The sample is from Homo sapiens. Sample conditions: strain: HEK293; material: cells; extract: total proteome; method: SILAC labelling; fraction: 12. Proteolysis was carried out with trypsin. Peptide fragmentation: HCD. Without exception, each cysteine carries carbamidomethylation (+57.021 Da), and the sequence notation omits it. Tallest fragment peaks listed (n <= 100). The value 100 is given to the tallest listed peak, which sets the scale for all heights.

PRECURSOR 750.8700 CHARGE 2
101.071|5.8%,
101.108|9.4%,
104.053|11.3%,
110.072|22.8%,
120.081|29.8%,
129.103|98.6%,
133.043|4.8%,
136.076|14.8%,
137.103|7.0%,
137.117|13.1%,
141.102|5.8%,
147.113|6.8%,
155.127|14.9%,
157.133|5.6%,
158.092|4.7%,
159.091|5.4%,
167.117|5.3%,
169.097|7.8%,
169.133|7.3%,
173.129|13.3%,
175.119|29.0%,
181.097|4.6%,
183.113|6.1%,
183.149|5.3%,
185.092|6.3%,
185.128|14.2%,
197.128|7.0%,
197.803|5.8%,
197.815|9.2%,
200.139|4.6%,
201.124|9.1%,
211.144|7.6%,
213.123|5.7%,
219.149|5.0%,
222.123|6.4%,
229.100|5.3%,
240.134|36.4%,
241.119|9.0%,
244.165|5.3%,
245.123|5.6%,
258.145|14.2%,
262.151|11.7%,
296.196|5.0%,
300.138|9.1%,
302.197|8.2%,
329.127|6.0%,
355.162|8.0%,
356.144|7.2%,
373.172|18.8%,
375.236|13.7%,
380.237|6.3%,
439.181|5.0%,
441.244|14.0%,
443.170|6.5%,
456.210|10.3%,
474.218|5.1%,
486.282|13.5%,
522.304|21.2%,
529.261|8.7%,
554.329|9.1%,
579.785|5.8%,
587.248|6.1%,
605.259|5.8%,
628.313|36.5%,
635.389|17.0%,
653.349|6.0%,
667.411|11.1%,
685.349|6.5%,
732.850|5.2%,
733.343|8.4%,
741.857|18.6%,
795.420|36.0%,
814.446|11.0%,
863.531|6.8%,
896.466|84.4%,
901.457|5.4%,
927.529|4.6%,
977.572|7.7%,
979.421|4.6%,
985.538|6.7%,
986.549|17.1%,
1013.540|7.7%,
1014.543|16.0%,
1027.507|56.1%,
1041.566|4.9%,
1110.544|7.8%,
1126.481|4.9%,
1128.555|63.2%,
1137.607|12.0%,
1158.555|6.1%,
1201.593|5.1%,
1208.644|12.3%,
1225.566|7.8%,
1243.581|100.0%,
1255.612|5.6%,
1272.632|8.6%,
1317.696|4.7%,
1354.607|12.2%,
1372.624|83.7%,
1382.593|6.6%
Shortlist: {"KEDTMTCLFLSR": "probable, 90%"}
Modifications: only the fixed ones; Chemical formula: C63H105N17O21S2; Mass error: +9.5 ppm; Bonds covered: 11 of 11; From protein: ATPase MORC2 (MORC2, Q9Y6X9); Location: 121-132; Protein's organism: Homo sapiens; Stretches of unproven order: none
Identified fragments:
ion	m/z
y1	175.12
y2	262.15
y3	375.24
y4	522.30
y5	635.39
y6	795.42
y7	896.47
y8	1027.51
y9	1128.56
y10	1243.58
y11	1372.62
b2	258.15
b3	373.17
b4	474.22
b5	605.26
b8	979.42
b9	1126.48
y1-17	158.09
y2-17	245.12
y9-18	1110.54
y10-18	1225.57
y11-18	1354.61
b2-18	240.13
b2-17	241.12
b3-18	355.16
b3-17	356.14
b4-18	456.21
b5-18	587.25
a1	101.11
p-18^2+	741.86
internal LS-28	173.13
internal LS-18	183.11
internal LS	201.12
imm(M)	104.05
imm(F)	120.08
imm(C(cam))	133.04